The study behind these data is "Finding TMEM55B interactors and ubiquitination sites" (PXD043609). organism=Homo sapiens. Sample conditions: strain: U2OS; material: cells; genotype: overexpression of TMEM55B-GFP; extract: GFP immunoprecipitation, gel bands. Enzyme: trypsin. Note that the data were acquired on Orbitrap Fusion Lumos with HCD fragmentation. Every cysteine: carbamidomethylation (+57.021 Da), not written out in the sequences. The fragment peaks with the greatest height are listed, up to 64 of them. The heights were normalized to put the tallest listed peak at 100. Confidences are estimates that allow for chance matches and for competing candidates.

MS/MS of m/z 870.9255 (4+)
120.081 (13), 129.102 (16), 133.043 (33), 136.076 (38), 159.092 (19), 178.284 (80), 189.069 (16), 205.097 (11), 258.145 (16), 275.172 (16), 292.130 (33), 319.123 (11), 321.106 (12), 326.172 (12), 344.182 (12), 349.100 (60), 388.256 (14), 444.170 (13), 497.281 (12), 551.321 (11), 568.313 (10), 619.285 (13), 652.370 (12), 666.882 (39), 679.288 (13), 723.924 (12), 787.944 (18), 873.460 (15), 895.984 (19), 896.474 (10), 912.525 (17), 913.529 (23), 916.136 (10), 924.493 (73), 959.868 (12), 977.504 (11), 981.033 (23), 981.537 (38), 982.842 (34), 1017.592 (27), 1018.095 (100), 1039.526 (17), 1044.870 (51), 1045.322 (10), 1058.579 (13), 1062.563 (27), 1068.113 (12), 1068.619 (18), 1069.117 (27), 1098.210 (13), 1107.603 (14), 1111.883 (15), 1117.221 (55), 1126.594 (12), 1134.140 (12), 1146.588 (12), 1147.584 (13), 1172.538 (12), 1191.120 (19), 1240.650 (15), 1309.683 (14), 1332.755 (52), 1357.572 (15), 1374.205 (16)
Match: MGCWSIEHVEQYLGTDELPKNDLITYLQK
Probability: 99%
Modifications: only the fixed ones
Calculated monoisotopic mass: 3479.6741 Da
Bonds covered: 20 of 28
Organism: Homo sapiens
Precursor neutral mass: 3479.673 Da
Fragment assignments:
m/z 275.17: y2
m/z 388.26: y3
m/z 551.32: y4
m/z 652.37: y5
m/z 497.28: y8^2+
m/z 1107.60: y9
m/z 1332.76: y11
m/z 666.88: y11^2+
m/z 787.94: y13^2+
m/z 895.98: y15^2+
m/z 924.49: y16^2+
m/z 981.03: y17^2+
m/z 1062.56: y18^2+
m/z 1126.59: y19^2+
m/z 1191.12: y20^2+
m/z 1240.65: y21^2+
m/z 916.14: y23^3+
m/z 982.84: y25^3+
m/z 1044.87: y26^3+
m/z 1098.21: y27^3+
m/z 1117.22: y28^3+
m/z 189.07: b2
m/z 349.10: b3
m/z 1357.57: b11
m/z 679.29: b11^2+
m/z 129.10: y1-18
m/z 258.15: y2-17
m/z 321.11: a3
m/z 292.13: internal-QY
m/z 568.31: internal-PKNDL
m/z 133.04: imm. C(cam)
m/z 136.08: imm. Y
m/z 159.09: imm. W
m/z 981.54: y17^2+ 13C